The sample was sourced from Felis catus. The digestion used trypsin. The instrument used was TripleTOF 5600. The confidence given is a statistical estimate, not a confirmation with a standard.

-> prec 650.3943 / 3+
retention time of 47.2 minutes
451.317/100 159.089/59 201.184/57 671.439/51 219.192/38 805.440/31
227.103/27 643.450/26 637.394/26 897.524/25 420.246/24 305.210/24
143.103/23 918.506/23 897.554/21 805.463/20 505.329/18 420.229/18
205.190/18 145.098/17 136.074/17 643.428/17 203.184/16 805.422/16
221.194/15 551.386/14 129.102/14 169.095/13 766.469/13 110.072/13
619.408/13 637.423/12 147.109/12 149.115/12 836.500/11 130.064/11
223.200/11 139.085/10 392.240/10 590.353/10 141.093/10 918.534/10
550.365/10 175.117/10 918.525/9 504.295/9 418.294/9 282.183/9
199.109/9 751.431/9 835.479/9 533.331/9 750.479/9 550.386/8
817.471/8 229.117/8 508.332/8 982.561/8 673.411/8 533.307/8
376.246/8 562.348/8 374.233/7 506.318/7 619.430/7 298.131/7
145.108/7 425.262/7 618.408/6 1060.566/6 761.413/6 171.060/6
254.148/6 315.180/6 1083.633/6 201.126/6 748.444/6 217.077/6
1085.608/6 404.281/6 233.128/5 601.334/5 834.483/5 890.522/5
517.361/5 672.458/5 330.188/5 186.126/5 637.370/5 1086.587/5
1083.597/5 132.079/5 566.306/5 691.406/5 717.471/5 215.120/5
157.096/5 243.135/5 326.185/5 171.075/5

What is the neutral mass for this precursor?
Take the m/z, subtract 1.00728, multiply what remains by 3, and you get 1948.161 Da.

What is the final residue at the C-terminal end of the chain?
Lysine, written K.

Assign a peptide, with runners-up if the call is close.
(itraq8)-DIGTNLPALLWK(itraq8) (prob. 99%)

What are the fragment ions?
451.317 y1
159.089 Imm-W
805.440 b5
637.394 y2
420.246 b1
505.329 a2
392.240 a1
590.353 b3
918.525 b6
282.183 internal LPA
533.331 b2
750.479 y3
562.348 a3
691.406 b4

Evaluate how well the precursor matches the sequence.
The calculated m/z comes out at 650.3942, for an error of +0.2 ppm.

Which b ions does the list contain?
b1, b2, b3, b4, b5 and b6.